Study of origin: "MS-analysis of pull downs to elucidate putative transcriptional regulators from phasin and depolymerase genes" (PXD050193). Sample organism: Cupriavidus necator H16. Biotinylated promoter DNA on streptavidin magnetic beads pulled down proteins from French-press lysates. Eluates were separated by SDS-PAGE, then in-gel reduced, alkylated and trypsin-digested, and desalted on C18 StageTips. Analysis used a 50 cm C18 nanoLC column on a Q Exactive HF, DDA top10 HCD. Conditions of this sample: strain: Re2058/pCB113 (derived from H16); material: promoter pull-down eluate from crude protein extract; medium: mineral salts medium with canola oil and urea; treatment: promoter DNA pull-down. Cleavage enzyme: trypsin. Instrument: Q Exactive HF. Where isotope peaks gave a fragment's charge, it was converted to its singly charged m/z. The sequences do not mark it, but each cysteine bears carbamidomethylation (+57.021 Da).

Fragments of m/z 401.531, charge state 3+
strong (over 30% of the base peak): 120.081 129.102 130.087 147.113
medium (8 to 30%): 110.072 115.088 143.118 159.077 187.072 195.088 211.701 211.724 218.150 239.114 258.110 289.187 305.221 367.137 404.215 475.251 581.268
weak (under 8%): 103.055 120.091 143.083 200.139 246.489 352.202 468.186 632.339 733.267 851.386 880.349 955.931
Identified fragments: 147.11 is y1, 218.15 is y2, 289.19 is y3, 404.22 is y4, 475.25 is y5, 851.39 is y9, 352.20 is b3, 581.27 is b6, 129.10 is y1-H2O, 130.09 is y1-NH3, 200.14 is y2-H2O, 115.09 is internal-AA-CO, 143.08 is internal-AA, 159.08 is internal-AD-CO, 187.07 is internal-AD, 195.09 is internal-HG, 239.11 is internal-TH, 258.11 is internal-ADA, 367.14 is internal-HGGD, 110.07 is H immonium, 120.08 is F immonium
Leading candidate: ITHGGDFADAAK - 99%
Mods: none
Theoretical neutral mass: 1201.5728 Da
Bond coverage: 7 of 11
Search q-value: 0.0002
Source protein: Chaperone SurA (surA, Q0KEA9)
Position in protein: 376-387
Taxon: Cupriavidus necator
Order not shown by the fragments: I1-H3, G4-D6